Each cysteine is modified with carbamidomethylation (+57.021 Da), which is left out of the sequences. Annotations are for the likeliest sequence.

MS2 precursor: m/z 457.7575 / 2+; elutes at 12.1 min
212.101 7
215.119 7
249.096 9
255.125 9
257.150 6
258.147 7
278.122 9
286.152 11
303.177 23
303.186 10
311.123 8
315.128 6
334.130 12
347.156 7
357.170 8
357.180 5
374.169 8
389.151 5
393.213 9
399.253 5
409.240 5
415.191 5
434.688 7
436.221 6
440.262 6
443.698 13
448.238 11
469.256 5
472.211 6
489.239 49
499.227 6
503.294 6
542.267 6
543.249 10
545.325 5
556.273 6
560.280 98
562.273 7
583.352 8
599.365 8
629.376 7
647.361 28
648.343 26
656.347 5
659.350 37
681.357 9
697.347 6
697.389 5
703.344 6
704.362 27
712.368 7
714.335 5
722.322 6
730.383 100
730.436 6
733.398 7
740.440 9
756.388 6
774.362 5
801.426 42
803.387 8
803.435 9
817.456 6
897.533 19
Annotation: y7 at 730.383; y5 at 560.280; y4 at 489.239; y8 at 801.426; y6 at 659.350; y2 at 303.177; y2-NH3 at 286.152; y5-NH3 at 543.249; y7-H2O at 712.368; internal GEQ at 315.128; y4-NH3 at 472.211; y5-H2O at 542.267; y7-NH3 2+ at 357.180; y3-NH3 at 415.191
Hits:
1. LAAVAGEQR	99%
Molecular formula: C38H67N13O13
Calculated monoisotopic mass: 913.4981 Da
Mass error: +2.5 ppm
Matched intensity: 48%
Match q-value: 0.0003
Species: Brucella abortus
Observed mass: 913.500 Da

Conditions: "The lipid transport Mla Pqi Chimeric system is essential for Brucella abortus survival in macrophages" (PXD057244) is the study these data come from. Derived from Brucella abortus. Recorded for this sample: material: cell lysate; extract: Strep-tag affinity pull-down of MpcA (MagStrep XT beads). Peptides were generated by digestion with trypsin. Data were collected on timsTOF Pro.